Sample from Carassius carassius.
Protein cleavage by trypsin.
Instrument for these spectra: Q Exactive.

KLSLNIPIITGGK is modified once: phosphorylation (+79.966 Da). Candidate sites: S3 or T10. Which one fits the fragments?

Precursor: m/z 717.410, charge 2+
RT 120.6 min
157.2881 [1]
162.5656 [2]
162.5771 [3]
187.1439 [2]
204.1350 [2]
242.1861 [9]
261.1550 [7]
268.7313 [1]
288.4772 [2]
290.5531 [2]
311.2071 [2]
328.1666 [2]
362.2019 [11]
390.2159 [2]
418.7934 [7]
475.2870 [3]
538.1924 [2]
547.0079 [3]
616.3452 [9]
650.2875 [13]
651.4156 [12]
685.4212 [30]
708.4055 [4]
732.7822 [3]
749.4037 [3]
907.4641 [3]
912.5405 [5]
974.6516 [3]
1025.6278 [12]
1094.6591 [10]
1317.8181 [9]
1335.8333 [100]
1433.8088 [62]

The ion evidence from y4 at 362.2019, y7 at 685.4212 and y10 at 1025.6278 matches a modified S3 and not a modification on T10. The site is S3, and the peptide is written KLS[Phospho]LNIPIITGGK.

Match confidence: confident
Explained peaks: 204.1350 [y2] | 242.1861 [b2] | 261.1550 [y3] | 311.2071 [b3-H3PO4] | 362.2019 [y4] | 475.2870 [y5] | 651.4156 [b6-H3PO4] | 685.4212 [y7] | 708.4055 [prec-H2O(2+)] | 749.4037 [b6] | 912.5405 [y9] | 1025.6278 [y10] | 1094.6591 [y11-H3PO4] | 1433.8088 [prec]